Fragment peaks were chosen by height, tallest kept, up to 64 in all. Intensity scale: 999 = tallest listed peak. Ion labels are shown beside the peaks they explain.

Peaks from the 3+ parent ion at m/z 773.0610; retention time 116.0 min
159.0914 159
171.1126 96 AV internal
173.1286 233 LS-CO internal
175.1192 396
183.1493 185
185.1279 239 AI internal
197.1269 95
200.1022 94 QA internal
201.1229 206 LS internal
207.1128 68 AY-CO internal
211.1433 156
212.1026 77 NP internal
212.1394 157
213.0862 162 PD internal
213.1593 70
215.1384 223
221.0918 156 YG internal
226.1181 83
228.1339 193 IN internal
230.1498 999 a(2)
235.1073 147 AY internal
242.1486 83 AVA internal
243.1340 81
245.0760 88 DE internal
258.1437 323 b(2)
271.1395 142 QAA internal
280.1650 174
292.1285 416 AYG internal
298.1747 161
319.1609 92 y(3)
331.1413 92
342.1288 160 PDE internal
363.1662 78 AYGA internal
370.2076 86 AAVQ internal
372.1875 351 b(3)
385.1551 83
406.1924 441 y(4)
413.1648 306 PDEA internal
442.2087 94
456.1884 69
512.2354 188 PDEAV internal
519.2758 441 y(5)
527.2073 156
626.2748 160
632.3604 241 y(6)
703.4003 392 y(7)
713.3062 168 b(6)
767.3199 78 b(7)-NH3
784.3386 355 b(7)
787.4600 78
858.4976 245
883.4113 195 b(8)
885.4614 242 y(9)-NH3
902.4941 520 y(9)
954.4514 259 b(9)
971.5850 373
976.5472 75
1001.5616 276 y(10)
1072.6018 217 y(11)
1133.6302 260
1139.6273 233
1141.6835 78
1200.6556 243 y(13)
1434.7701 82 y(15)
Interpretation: [Carbamidomethyl]-SINPDEAVAYGAAVQAAILSGDK (medium, 70%) or something else (very low, 30%)
Observed mass: 2316.161 Da

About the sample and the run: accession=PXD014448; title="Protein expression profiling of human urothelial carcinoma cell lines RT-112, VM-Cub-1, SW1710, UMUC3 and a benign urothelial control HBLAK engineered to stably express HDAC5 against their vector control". Organism: Homo sapiens. Conditions of this sample: strain: UM-UC-3; material: cultured cells; genotype: HDAC5 overexpression (lentiviral); health: urothelial carcinoma; medium: DMEM GlutaMAX with 10% fetal calf serum. Digestion was done with trypsin. Precursors were fragmented using HCD; instrument: Q Exactive.